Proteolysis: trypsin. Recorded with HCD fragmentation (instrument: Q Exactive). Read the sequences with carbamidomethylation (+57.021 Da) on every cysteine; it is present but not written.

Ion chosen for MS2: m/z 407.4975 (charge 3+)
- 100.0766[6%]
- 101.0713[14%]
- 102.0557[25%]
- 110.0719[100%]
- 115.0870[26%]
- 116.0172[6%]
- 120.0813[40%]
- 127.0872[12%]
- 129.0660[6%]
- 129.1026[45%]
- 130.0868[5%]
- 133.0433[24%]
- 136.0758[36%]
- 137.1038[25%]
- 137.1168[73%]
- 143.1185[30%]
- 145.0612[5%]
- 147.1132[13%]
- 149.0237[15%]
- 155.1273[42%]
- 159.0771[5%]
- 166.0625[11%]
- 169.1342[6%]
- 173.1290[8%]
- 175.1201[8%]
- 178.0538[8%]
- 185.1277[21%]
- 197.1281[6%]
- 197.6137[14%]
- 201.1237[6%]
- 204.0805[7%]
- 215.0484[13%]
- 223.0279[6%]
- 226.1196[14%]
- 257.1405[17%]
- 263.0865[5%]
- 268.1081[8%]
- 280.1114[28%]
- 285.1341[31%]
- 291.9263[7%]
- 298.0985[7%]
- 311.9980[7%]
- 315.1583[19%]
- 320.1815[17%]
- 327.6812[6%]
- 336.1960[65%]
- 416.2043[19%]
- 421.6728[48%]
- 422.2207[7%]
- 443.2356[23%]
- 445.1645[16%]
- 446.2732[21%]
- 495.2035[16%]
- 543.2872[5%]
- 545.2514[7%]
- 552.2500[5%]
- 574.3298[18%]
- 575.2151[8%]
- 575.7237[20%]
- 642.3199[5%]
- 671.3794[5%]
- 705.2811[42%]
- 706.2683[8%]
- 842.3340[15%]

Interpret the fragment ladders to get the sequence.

The precursor ion at m/z 407.4975 carries charge 3+, so its neutral mass is 1219.471 Da.

y series (read from the C-terminus; start 19.018, water plus a proton):
y1 155.1273: +136.1095 = K(+8.01)
y2 315.1583: +160.0310 = C(+57.02)
y3 416.2043: +101.0460 = T
y4 545.2514: +129.0471 = E
y5 705.2811: +160.0297 = C(+57.02)
y6 842.3340: +137.0529 = H
From the last y ion to the whole peptide (MH+): 378.14 = an unread stretch

What the steps support is <gap 378.14>HCETCK(+8.01); they leave the rest open.

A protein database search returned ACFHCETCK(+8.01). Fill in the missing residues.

378.14 = AC(+57.02)F (calculated 378.136)
Calculated mass 1219.466 Da; observed 1219.471 Da.

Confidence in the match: very strong, 99%
Fragment annotation: 155.13 y(1)+, 315.16 y(2)+, 416.20 y(3)+, 545.25 y(4)+, 705.28 y(5)+, 842.33 y(6)+, 421.67 y(6)++, 495.20 y(7)++, 575.22 y(8)++, 137.12 y(1)-H2O+, 204.08 a(2)+, 445.16 internal CFH, 102.06 imm(E), 110.07 imm(H), 120.08 imm(F), 133.04 imm(C(cam))